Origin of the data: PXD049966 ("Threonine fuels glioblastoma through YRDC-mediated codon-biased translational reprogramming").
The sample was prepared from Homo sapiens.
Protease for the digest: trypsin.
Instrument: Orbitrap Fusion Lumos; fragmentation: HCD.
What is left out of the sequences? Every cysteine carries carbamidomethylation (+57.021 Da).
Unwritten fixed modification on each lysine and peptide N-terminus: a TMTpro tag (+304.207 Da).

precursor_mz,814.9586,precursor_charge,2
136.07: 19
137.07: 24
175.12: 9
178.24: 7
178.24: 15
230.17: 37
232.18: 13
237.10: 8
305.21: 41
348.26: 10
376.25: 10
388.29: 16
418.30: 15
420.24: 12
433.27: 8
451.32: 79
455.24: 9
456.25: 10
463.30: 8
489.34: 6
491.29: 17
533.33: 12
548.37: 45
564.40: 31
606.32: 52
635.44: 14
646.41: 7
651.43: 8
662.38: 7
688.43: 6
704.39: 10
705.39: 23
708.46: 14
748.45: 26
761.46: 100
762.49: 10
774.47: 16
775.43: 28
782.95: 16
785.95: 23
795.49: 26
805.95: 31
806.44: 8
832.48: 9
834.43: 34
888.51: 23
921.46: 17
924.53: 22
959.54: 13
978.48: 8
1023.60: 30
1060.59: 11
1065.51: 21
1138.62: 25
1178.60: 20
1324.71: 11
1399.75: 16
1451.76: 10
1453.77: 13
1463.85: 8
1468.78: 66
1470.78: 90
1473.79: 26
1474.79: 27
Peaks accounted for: 451.32 = y1 +K, 564.40 = y2 +L, 651.43 = y3 +S, 708.46 = y4 +G, 795.49 = y5 +S, 924.53 = y6 +E, 1023.60 = y7 +V, 1138.62 = y8 +D, 491.29 = b1 +W, 606.32 = b2 +D, 705.39 = b3 +V, 834.43 = b4 +E, 921.46 = b5 +S, 978.48 = b6 +G, 1065.51 = b7 +S, 1178.60 = b8 +L, 463.30 = a1, 805.95 = p-H2O(2+), 806.44 = p-NH3(2+), 305.21 = whole tag
Suggested sequence: WDVESGSLK
Confidence in the match: confident, 99%
Mods: only the fixed ones
Mass error: -2.5 ppm
Protein's organism: Homo sapiens
Specificity: one end was not made by the enzyme
Order not shown by the fragments: none